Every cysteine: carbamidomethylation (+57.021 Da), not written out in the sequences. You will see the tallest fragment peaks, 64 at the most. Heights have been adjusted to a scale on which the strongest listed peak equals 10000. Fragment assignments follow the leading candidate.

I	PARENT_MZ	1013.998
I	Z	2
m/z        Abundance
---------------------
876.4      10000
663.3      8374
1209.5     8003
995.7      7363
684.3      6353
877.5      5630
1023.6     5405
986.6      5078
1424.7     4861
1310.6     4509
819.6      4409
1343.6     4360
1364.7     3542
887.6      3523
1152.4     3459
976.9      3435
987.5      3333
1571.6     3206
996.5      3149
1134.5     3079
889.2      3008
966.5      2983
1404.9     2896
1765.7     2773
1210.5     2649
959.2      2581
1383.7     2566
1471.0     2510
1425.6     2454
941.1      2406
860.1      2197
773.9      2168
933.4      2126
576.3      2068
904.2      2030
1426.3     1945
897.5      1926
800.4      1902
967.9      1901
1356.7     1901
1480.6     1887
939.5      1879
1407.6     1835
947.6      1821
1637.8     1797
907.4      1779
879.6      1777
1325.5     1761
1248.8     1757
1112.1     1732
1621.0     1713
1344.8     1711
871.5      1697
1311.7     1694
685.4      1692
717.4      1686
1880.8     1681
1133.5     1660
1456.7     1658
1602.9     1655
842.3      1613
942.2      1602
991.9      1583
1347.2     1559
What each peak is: {"y5": 576.3, "y6": 663.3, "y8": 819.6, "y9": 876.4, "y10": 1023.6, "y11": 1209.5, "y12": 1310.6, "y13": 1424.7, "y14": 1571.6, "b6": 717.4, "b12": 1364.7, "b15": 1637.8, "b16": 1765.7, "b17": 1880.8, "y13-NH3": 1407.6, "b7-H2O": 800.4, "b8-H2O": 986.6, "b9-H2O": 1133.5, "b9-NH3": 1134.5, "y9+i": 877.5, "b8-H2O+i": 987.5, "y11+i": 1210.5, "y12+i": 1311.7, "y13+i": 1425.6}
Match: VIDQFNTWFGGVSSVQDK - 0.99
Mods: none | Chemical formula: C92H135N23O29 | Monoisotopic mass: 2025.9796 Da | Bond coverage: 12 of 17 | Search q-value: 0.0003 | Neutral mass: 2025.981 Da | Order taken from the database: V1-Q4, G11-V12, S14-V15

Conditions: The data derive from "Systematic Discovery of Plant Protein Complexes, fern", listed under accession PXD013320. The sample was obtained from Ceratopteris richardii. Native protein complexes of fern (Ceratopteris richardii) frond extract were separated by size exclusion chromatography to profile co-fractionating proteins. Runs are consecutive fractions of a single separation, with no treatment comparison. Conditions of this sample: run type: fraction series; material: frond extract; extract: native extract, size exclusion chromatography. Enzyme used for proteolysis: trypsin. Mass spectrometer: Orbitrap Fusion. Low-resolution MS/MS; allow 0.5 m/z on fragment masses.